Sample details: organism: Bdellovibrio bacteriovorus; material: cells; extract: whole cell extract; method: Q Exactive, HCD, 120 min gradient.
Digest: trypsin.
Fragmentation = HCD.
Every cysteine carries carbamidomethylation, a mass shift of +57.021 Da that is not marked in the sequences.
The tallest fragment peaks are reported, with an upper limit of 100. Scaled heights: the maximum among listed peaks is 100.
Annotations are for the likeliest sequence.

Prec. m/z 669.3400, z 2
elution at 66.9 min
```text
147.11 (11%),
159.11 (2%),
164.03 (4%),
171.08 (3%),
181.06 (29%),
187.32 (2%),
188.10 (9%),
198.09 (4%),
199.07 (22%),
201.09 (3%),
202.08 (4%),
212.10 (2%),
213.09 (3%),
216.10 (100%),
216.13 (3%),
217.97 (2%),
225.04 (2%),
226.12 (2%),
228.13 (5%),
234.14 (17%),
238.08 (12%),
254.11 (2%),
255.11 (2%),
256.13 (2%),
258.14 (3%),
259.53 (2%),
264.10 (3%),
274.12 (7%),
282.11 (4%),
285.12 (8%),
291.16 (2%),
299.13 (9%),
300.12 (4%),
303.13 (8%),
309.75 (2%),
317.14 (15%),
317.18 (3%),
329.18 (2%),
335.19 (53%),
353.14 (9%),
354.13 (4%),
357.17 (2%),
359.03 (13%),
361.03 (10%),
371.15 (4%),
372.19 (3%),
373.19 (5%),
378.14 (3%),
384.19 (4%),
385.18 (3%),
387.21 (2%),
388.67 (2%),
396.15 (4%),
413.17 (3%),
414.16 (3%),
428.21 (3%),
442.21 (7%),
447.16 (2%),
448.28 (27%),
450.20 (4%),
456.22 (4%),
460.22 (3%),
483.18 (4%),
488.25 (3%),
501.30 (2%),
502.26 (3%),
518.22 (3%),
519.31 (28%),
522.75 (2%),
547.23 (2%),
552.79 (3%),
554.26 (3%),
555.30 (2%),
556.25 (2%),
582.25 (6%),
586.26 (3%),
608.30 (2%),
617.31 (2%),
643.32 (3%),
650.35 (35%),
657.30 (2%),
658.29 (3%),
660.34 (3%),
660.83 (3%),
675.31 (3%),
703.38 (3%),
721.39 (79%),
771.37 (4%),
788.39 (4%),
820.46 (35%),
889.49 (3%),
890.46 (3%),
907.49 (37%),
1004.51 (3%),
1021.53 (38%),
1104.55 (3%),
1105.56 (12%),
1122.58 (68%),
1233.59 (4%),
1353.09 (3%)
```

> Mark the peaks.
  147.11 y_1
  234.14 y_2
  335.19 y_3
  448.28 y_4
  519.31 y_5
  650.35 y_6
  721.39 y_7
  820.46 y_8
  907.49 y_9
  1021.53 y_10
  1122.58 y_11
  216.10 b_2
  317.14 b_3
  518.22 b_5
  216.13 y_2-18
  317.18 y_3-18
  501.30 y_5-18
  703.38 y_7-18
  890.46 y_9-17
  1004.51 y_10-17
  502.26 y_10-18^2+
  1105.56 y_11-17
  552.79 y_11-18^2+
  617.31 y_12-17^2+
  198.09 b_2-18
  199.07 b_2-17
  299.13 b_3-18
  300.12 b_3-17
  413.17 b_4-18
  414.16 b_4-17
  188.10 a_2
  660.83 precursor-17^2+
  202.08 NS internal
  258.14 SVA internal
  274.12 AMA internal
  285.12 TNS-18 internal
  303.13 TNS internal
  372.19 NSVA internal
  373.19 VAMA internal

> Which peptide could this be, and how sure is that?
  SQTNSVAMAITSK: 99%

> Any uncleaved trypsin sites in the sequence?
The peptide contains none.

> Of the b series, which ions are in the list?
b2, b3 and b5.

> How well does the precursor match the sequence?
m/z (calc) = 669.3401; error = -0.2 ppm.

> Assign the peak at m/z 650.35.
The ion at m/z 650.35 is y_6, corresponding to the last 6 residues (MAITSK), charge 1+.